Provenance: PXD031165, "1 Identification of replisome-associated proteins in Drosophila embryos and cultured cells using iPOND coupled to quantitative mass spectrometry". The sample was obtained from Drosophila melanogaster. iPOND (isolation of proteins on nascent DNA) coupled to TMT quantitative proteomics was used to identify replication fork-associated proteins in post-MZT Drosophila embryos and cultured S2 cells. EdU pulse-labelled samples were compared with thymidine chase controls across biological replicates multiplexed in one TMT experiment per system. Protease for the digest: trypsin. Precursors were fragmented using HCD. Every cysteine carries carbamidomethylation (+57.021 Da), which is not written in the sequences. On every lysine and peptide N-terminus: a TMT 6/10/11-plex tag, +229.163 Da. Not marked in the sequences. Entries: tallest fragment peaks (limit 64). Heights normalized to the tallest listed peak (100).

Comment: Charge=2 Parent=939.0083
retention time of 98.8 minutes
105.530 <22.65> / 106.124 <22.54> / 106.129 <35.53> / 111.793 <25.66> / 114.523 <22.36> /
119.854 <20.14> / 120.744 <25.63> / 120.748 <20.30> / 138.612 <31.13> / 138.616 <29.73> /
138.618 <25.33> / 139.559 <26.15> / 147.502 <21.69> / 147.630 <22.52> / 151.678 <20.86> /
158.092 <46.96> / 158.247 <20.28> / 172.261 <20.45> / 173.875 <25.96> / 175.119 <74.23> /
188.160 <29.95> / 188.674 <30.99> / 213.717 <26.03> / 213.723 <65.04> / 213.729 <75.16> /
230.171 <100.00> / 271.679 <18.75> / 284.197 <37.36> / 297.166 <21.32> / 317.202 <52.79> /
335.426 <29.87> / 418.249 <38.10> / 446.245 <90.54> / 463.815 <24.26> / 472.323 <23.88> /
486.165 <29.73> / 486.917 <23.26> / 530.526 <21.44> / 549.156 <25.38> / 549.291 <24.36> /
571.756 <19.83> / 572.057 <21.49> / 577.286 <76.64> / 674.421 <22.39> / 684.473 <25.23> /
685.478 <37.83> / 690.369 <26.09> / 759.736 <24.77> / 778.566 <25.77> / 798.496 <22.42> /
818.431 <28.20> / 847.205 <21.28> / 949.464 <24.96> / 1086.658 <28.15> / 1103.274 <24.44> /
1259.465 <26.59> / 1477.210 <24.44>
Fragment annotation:
ion	m/z
y1 +R	175.12
y4 +ALI	472.32
y6 +VL	684.47
b1 +S	317.20
b2 +E	446.25
b3 +M	577.29
b4 +I	690.37
b5 +Q	818.43
b6 +M	949.46
y1-NH3	158.09
a2	418.25
a3	549.29
int. VLA	284.20
tag ion	230.17
Rank 1: SEMIQMEDVLALIR 99%
Modifications: only the fixed ones | Calculated monoisotopic mass: 1876.0001 Da | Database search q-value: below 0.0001 | Source protein: E3 ubiquitin-protein ligase Bre1 (Bre1, Q9VRP9) | Protein positions: 452-465 | Species: Drosophila melanogaster | Order not shown by the fragments: E7-D8, V9-L10, A11-I13